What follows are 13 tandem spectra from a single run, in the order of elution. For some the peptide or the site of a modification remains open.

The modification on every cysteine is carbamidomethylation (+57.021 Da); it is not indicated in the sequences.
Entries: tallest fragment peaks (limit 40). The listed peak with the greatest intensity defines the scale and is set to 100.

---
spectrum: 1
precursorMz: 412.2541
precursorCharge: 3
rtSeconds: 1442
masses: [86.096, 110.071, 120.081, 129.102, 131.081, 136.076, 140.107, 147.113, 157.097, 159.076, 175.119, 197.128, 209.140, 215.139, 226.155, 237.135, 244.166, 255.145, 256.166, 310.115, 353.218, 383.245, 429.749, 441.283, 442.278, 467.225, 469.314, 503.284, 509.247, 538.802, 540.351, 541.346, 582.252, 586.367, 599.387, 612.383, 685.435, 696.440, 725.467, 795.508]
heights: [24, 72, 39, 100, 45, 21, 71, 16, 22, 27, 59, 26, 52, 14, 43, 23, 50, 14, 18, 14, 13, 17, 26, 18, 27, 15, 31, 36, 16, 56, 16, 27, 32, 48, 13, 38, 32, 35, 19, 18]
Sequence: SPAK[+56.0262]AK[+56.0262]APKPK
Confidence in the match: speculative
Observed mass: 1233.740 Da
Matched peaks: 147.113 (y1), 244.166 (y2), 469.314 (y4), 540.351 (y5), 795.508 (y7), 383.245 (y10+++), 129.102 (y1-H2O), 226.155 (y2-H2O), 157.097 (a2)

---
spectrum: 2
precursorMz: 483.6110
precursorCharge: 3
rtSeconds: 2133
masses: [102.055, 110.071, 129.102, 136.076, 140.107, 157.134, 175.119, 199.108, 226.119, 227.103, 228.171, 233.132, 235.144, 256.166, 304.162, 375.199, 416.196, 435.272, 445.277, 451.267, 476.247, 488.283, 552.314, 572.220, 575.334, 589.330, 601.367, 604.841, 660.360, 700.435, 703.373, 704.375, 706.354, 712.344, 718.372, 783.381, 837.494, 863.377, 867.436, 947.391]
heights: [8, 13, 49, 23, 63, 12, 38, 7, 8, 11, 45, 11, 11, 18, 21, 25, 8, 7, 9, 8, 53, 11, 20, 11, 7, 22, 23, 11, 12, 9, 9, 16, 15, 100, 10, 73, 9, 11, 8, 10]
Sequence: unknown
Observed mass: 1447.811 Da

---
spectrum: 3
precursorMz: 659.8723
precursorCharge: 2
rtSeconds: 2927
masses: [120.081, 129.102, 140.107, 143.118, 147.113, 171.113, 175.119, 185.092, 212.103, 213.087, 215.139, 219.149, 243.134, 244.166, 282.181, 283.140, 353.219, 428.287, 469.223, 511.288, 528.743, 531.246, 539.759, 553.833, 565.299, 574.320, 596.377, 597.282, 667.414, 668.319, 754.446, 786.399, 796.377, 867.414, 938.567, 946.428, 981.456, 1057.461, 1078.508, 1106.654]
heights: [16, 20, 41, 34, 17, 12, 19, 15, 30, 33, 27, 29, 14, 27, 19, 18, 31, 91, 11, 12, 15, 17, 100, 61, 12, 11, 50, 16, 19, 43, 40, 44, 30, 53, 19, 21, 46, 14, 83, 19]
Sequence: PDPAK[+56.0262]SAPAPK[+56.0262]K
Confidence in the match: good
Observed mass: 1317.730 Da
Residues the ladder does not order: P1-D2, P3-A4, P8-A9, P10-K11
Matched peaks: 147.113 (y1), 428.287 (y3), 596.377 (y5), 667.414 (y6), 754.446 (y7), 938.567 (y8), 1106.654 (y10), 553.833 (y10++), 213.087 (b2), 565.299 (b5), 129.102 (y1-H2O), 185.092 (a2), 353.219 (internal PAK[+56.0262]), 511.288 (internal PAK[+56.0262]SA)

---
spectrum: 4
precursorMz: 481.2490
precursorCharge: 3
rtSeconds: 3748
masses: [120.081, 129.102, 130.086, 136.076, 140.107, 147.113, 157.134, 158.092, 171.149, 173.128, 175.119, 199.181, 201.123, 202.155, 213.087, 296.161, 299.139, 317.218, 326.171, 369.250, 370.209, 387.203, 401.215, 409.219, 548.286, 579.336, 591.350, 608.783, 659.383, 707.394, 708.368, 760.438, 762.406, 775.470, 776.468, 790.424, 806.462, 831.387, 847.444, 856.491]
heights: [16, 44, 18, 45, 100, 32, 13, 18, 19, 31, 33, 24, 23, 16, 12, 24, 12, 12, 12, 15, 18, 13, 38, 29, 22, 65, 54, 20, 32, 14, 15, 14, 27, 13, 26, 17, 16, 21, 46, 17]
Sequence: EK[+56.0262]YEKDIAAYR
Confidence in the match: speculative
Observed mass: 1440.725 Da
Matched peaks: 175.119 (y1), 409.219 (y3), 708.368 (y6), 158.092 (y1-NH3), 296.161 (b2-H2O), 831.387 (b6-H2O), 136.076 (Imm-Y)

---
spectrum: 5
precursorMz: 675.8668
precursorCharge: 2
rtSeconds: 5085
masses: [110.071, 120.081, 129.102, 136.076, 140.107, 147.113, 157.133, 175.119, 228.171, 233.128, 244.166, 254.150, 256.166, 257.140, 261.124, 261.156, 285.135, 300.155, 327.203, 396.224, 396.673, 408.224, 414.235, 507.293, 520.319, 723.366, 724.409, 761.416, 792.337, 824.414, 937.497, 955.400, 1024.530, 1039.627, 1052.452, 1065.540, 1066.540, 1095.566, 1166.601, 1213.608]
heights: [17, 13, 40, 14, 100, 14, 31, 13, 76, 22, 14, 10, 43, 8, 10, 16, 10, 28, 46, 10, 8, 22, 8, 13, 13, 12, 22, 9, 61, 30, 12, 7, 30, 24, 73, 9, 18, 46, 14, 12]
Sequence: K[+56.0262]AASITSEVFNK
Confidence in the match: good
Protein match: FACT complex subunit SPT16 (SUPT16H, Q9Y5B9)
Observed mass: 1349.719 Da
Residues the ladder does not order: S7-E8
Matched peaks: 147.113 (y1), 261.156 (y2), 408.224 (y3), 507.293 (y4), 723.366 (y6), 824.414 (y7), 937.497 (y8), 1024.530 (y9), 1095.566 (y10), 1166.601 (y11), 256.166 (b2), 327.203 (b3), 414.235 (b4), 129.102 (y1-H2O), 396.224 (b4-H2O), 157.133 (a1), 228.171 (a2), 120.081 (Imm-F)

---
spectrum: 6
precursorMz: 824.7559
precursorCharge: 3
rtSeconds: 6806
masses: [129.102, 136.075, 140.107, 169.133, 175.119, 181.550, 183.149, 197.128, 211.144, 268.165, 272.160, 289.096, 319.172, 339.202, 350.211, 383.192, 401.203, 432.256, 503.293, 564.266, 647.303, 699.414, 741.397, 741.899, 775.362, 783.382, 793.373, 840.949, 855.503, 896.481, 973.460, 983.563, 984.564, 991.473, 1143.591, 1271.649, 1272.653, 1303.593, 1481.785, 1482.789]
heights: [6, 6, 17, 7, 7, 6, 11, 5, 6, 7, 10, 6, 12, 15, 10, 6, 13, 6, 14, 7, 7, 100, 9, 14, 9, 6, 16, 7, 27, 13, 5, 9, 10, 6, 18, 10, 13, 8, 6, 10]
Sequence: K[+56.0262]SEYTQPTPIQCQGVPVALSGR
Confidence in the match: fair
Alternative assignments: [+56.0262]-KSEYTQPTPIQCQGVPVALSGR [speculative]
Localization is not certain.
Protein match: ATP-dependent RNA helicase DDX42 (DDX42, Q86XP3)
Observed mass: 2471.246 Da
Matched peaks for the first candidate: 175.119 (y1), 319.172 (y3), 432.256 (y4), 503.293 (y5), 699.414 (y7), 350.211 (y7++), 855.503 (y9), 983.563 (y10), 1143.591 (y11), 1271.649 (y12), 1481.785 (y14), 741.397 (y14++), 272.160 (b2), 401.203 (b3), 564.266 (b4), 793.373 (b6), 991.473 (b8), 383.192 (b3-H2O), 647.303 (b5-H2O), 775.362 (b6-H2O), 973.460 (b8-H2O), 169.133 (internal VP-CO), 183.149 (internal PI-CO), 197.128 (internal VP), 211.144 (internal PI), 268.165 (internal PVA), 289.096 (internal QC), 339.202 (internal PIQ), 136.075 (Imm-Y), 741.899 (y14++ 13C), 984.564 (y10 13C), 1272.653 (y12 13C), 1482.789 (y14 13C)

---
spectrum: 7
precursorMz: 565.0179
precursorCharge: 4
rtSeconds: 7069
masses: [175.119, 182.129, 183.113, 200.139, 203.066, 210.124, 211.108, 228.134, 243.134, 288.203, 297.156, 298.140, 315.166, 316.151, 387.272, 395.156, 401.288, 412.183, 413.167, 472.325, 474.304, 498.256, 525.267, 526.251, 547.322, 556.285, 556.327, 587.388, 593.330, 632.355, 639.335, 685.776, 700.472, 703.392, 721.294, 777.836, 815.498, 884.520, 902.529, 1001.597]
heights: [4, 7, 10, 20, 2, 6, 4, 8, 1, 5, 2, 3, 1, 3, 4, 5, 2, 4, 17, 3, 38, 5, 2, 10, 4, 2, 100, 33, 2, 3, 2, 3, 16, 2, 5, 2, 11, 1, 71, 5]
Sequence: IGTHN[+0.9840]GTFHCDEALACALLR
Confidence in the match: fair
Observed mass: 2256.042 Da
Matched peaks: 175.119 (y1), 288.203 (y2), 401.288 (y3), 472.325 (y4), 632.355 (y5), 703.392 (y6), 685.776 (b12++), 721.294 (b13++), 777.836 (b14++)

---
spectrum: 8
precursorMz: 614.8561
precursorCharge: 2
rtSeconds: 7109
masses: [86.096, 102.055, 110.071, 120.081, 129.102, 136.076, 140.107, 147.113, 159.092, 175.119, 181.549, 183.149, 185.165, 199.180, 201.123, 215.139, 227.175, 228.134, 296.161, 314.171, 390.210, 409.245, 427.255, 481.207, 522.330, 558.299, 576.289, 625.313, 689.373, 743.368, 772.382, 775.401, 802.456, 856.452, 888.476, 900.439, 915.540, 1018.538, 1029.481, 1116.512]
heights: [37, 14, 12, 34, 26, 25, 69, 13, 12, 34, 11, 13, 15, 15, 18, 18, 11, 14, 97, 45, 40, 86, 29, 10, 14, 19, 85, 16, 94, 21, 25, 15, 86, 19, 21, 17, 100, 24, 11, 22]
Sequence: EK[+56.0262]LLLWSQR
Confidence in the match: good
Protein match: Plectin (PLEC, Q15149)
Observed mass: 1227.698 Da
Residues the ladder does not order: E1-K2, S7-Q8
Matched peaks: 175.119 (y1), 390.210 (y3), 576.289 (y4), 689.373 (y5), 802.456 (y6), 915.540 (y7), 314.171 (b2), 427.255 (b3), 296.161 (b2-H2O), 409.245 (b3-H2O), 522.330 (b4-H2O), 102.055 (a1), 199.180 (internal LL-CO), 227.175 (internal LL), 86.096 (Imm-L/I), 159.092 (Imm-W)

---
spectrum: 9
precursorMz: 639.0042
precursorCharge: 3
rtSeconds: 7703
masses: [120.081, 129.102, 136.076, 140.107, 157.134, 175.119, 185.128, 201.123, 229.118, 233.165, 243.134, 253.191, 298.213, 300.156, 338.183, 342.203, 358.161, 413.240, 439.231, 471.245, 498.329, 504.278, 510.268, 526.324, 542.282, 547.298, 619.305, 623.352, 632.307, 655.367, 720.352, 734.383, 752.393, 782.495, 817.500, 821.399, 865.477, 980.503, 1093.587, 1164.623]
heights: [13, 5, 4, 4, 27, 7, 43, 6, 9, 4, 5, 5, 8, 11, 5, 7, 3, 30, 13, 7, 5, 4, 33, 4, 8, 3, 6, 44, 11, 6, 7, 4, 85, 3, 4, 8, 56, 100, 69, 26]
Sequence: AAVK[+56.0262]GYLGPEQLPDCLK
Confidence in the match: speculative
Alternative assignments: EVKNYVLQTLGTETYR isolated at M+1 [speculative]
More than one peptide fits the precursor and some of the fragments.
Observed mass: 1913.991 Da
Matched peaks for the first candidate: 632.307 (y5), 129.102 (y1-H2O), 136.076 (Imm-Y)

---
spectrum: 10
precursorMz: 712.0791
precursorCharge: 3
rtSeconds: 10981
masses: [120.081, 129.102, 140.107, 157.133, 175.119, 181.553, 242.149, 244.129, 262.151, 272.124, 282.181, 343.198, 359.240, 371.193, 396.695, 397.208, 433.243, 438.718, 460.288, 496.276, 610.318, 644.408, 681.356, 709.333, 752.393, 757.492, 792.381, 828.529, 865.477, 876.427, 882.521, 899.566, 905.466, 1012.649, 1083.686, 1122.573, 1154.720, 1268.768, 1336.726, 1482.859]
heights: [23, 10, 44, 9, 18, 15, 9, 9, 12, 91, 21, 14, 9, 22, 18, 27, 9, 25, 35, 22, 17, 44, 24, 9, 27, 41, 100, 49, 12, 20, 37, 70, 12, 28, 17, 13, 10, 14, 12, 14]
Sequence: GLEAQRLPGAEEAPVRVALR isolated at M+2
Confidence in the match: tentative
Observed mass: 2133.215 Da (M+2 peak)
Matched peaks: 175.119 (y1), 359.240 (y3), 371.193 (b4), 865.477 (b8), 433.243 (b8++), 1122.573 (b11), 905.466 (b9-NH3), 343.198 (a4)

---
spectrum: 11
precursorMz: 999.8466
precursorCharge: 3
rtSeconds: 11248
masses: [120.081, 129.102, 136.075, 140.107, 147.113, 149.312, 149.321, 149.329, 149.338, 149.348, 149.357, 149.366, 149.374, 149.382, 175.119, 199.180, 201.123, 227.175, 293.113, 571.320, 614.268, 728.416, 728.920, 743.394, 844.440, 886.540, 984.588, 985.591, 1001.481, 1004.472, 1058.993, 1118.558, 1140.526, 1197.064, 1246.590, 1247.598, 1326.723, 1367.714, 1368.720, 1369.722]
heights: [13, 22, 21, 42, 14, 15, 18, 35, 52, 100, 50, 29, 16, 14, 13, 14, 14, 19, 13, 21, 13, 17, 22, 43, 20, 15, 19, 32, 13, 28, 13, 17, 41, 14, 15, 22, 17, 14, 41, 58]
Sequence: VLK[+56.0262]DVKFPLMLDMYELCTPELQEK isolated at M+2
Confidence in the match: speculative
Alternative assignments: VLKDVK[+56.0262]FPLMLDMYELCTPELQEK isolated at M+2 [speculative]
Localization is not certain.
Observed mass: 2996.518 Da (M+2 peak)
Matched peaks for the first candidate: 147.113 (y1), 743.394 (y6), 844.440 (y7), 1004.472 (y8), 1246.590 (y10), 886.540 (b7), 728.416 (b12++), 129.102 (y1-H2O), 1118.558 (b18-NH3++), 120.081 (Imm-F), 136.075 (Imm-Y), 728.920 (b12++ 13C), 1247.598 (y10 13C)

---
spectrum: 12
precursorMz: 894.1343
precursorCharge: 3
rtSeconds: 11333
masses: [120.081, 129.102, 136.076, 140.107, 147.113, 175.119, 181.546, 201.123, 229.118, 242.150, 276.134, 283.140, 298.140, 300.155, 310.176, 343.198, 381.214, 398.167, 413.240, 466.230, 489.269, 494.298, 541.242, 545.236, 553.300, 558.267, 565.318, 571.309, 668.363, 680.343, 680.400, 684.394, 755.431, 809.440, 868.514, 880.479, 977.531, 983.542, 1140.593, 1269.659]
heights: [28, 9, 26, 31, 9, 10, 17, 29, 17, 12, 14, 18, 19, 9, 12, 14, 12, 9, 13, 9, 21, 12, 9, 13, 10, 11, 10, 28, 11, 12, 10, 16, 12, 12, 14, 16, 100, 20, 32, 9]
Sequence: DITGK[+56.0262]LK[+56.0262]DPANFQYPAESVLAYK
Confidence in the match: good
Protein match: NAD(P)H dehydrogenase [quinone] 1 (NQO1, P15559)
Observed mass: 2679.381 Da
Residues the ladder does not order: D1-I2, T3-K5, P9-Q13, S18-V19
Matched peaks: 147.113 (y1), 310.176 (y2), 381.214 (y3), 494.298 (y4), 680.400 (y6), 809.440 (y7), 880.479 (y8), 977.531 (y9), 489.269 (y9++), 1140.593 (y10), 229.118 (b2), 571.309 (b5), 684.394 (b6), 868.514 (b7), 983.542 (b8), 129.102 (y1-H2O), 553.300 (b5-H2O), 201.123 (a2), 242.150 (internal GK[+56.0262]), 276.134 (internal FQ), 283.140 (internal PAN), 298.140 (internal PAE), 300.155 (internal K[+56.0262]D), 343.198 (internal TGK[+56.0262]), 398.167 (internal DPAN), 413.240 (internal LK[+56.0262]D), 558.267 (internal PANFQ), 120.081 (Imm-F), 136.076 (Imm-Y)

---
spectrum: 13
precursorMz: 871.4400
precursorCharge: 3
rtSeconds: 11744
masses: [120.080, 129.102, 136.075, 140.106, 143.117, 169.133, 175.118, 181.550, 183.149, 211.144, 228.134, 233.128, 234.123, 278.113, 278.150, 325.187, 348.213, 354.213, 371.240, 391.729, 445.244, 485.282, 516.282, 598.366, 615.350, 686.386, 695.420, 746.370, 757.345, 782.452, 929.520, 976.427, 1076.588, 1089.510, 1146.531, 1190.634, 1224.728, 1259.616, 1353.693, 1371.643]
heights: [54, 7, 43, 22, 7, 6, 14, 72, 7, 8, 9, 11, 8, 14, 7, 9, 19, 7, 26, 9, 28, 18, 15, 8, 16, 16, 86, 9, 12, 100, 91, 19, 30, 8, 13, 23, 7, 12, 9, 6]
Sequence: no peptide assigned
Observed mass: 2611.298 Da

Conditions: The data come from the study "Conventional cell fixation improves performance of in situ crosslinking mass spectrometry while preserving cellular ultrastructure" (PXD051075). Organisms in this study: Escherichia coli and Homo sapiens. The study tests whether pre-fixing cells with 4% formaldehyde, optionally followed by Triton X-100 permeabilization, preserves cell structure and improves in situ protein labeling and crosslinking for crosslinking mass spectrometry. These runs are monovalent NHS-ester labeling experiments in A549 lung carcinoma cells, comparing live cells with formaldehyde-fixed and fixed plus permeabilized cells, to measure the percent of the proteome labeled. Live, formaldehyde-fixed or fixed+permeabilized A549 cells labeled with 1 mM NHS ester for 30 min, Tris-quenched, formaldehyde reversed by boiling, SP3 cleanup, trypsin digest, C18 ZipTip; nanoLC C18 50 cm, Orbitrap Eclipse DDA stepped HCD. The sample: strain: A549; material: cells; treatment: no fixation; dose: 1 mM labeling reagent; time: 30 min labeling; medium: Ham's F-12K with 10% FBS. The enzyme used for digestion was trypsin. Instrument used: Orbitrap Eclipse. Fragmentation used: HCD.